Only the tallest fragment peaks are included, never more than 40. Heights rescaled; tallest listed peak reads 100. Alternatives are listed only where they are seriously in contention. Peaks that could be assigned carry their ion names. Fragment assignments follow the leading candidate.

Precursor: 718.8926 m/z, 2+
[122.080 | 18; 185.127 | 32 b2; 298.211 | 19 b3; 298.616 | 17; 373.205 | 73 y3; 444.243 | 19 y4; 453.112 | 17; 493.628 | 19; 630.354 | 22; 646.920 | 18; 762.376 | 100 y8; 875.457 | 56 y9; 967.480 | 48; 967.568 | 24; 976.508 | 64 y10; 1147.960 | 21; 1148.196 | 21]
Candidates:
* LALYTLGGGFAPEK (near certain)
Modified residues: none
Calculated monoisotopic mass: 1435.7711 Da
Precursor mass error: -0.3 ppm
Share of listed intensity explained: 62%
Bonds covered: 7 of 13
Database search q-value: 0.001
Taxon: Spironucleus salmonicida
Neutral mass: 1435.771 Da
Order taken from the database: L1-A2, G7-F10, P12-K14

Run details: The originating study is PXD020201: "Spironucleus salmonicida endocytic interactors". This sample is of Spironucleus salmonicida origin. Experimental condition: extract: native anti-HA co-immunoprecipitation eluate. Digestion protease: trypsin. The instrument in this experiment was Orbitrap Fusion Lumos.